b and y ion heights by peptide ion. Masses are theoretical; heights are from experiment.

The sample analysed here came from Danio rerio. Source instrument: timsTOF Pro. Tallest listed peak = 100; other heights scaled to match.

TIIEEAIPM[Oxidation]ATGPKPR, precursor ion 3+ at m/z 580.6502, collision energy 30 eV
215.139 46 b2
328.223 24 b3
485.761 100 y9^2
497.319 31 y4
542.303 56 y10^2
554.341 36 y5
577.821 34 y11^2
586.308 27 b5
642.342 49 y12^2
655.389 17 y6
706.864 52 y13^2
726.426 63 y7
763.406 38 y14^2
970.514 39 y9

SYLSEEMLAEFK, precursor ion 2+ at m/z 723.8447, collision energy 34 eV
251.103 11 b2
294.181 62 y2
364.187 10 b3
423.224 10 y3
451.219 13 b4
494.261 37 y4
607.345 100 y5
709.304 35 b6
738.385 67 y6
840.344 61 b7
867.428 55 y7
996.471 46 y8
1083.503 52 y9
1153.508 37 b10
1196.587 43 y10

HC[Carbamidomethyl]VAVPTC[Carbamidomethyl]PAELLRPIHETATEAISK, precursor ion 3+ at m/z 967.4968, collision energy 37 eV
298.097 67 b2
397.165 73 b3
468.202 39 b4
567.271 78 b5
719.393 14 y7
802.905 88 b14^2
820.441 31 y8
976.503 62 b17^2
988.544 100 y18^2
1167.610 16 y21^2
1177.591 53 b21^2
1252.662 41 y23^2
1302.197 73 y24^2